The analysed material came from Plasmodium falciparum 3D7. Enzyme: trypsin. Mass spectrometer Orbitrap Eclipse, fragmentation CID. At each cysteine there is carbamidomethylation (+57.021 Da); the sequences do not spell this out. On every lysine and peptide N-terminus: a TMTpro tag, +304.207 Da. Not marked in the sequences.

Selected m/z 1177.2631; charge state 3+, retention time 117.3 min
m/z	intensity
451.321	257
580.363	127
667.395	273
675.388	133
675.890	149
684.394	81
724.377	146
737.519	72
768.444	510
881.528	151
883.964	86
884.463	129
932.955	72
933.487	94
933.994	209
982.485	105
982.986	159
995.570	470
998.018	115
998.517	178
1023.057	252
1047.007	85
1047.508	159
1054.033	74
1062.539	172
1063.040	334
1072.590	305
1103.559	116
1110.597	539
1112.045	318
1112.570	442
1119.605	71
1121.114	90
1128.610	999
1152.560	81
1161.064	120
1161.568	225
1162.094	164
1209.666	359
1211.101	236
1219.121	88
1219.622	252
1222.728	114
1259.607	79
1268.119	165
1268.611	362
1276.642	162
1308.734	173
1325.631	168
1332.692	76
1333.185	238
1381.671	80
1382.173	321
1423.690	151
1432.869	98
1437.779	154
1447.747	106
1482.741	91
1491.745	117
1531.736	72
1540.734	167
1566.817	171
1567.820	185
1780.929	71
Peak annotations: 451.32 is y1 | 580.36 is y2 | 667.40 is y3 | 768.44 is y4 | 881.53 is y5 | 995.57 is y6 | 1110.60 is y7 | 1209.67 is y8 | 1308.73 is y9 | 1437.78 is y10 | 1566.82 is y11 | 737.52 is b1 | 1447.75 is b7 | 724.38 is b7^2 | 932.96 is b11^2 | 982.49 is b12^2 | 1047.01 is b13^2 | 1161.06 is b15^2 | 1268.12 is b17^2 | 1381.67 is b19^2 | 675.39 is b7-H3PO4^2 | 883.96 is b11-H3PO4^2 | 998.02 is b13-H3PO4^2 | 1062.54 is b14-H3PO4^2 | 1152.56 is b15-NH3^2 | 1219.12 is b17-H3PO4^2 | 1259.61 is b17-NH3^2 | 1423.69 is b20-NH3^2 | 1531.74 is b22-NH3^2 | 675.89 is b7-H3PO4^2 M+1 | 884.46 is b11-H3PO4^2 M+1 | 982.99 is b12^2 M+1 | 998.52 is b13-H3PO4^2 M+1 | 1047.51 is b13^2 M+1 | 1063.04 is b14-H3PO4^2 M+1 | 1161.57 is b15^2 M+1 | 1268.61 is b17^2 M+1 | 1567.82 is y11 M+1
Sequence: KNS[Phospho]NTVDSSENVEEVVDNLTSEK
How sure: about even
Close rivals: KNSNT[Phospho]VDSSENVEEVVDNLTSEK (about even)
Protein: KS1 protein (PF3D7_1441100, Q8IL59) | Protein positions: 5-27 | Neutral mass: 3528.767 Da